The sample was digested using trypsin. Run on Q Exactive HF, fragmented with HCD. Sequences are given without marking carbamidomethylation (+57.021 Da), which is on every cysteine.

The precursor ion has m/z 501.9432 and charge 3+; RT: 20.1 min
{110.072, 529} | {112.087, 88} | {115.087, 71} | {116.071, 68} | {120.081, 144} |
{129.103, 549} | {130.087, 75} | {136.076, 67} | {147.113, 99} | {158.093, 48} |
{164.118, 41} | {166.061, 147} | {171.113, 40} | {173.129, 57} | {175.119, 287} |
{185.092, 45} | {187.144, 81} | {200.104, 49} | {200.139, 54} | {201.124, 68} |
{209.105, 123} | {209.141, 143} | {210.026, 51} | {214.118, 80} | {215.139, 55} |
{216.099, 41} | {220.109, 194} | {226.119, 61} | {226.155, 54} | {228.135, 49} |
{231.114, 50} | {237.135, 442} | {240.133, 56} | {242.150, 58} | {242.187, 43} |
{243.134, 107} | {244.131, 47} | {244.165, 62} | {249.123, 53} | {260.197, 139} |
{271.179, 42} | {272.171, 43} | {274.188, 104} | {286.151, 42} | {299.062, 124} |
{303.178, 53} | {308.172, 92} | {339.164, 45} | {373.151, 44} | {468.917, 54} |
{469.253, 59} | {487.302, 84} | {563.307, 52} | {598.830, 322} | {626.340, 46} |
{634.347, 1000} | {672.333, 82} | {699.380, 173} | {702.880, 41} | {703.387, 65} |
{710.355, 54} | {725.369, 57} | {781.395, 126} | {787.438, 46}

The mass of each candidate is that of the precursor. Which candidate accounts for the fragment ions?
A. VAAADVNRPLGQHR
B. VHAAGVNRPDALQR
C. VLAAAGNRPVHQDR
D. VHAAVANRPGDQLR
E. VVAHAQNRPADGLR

B
Tally of matched b and y ions: 4 for A, 10 for B, 2 for C, 7 for D and 2 for E.

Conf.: confident
Annotated peaks:
| m/z | ion |
|---|---|
| 110.072 | H immonium |
| 112.087 | R-NH3 immonium |
| 158.093 | y1-NH3 |
| 175.119 | y1 |
| 200.104 | AAG internal |
| 209.105 | HA internal |
| 209.141 | a2 |
| 214.118 | VN internal |
| 228.135 | AGV internal |
| 237.135 | b2 |
| 242.150 | LQ internal |
| 286.151 | y2-NH3 |
| 303.178 | y2 |
| 308.172 | b3 |
| 487.302 | y4 |
| 563.307 | y10++ |
| 598.830 | y11++ |
| 634.347 | y12++ |
| 699.380 | y6 |
| 702.880 | y13++ |
| 703.387 | y13++ isotope |
| 787.438 | b8-H2O |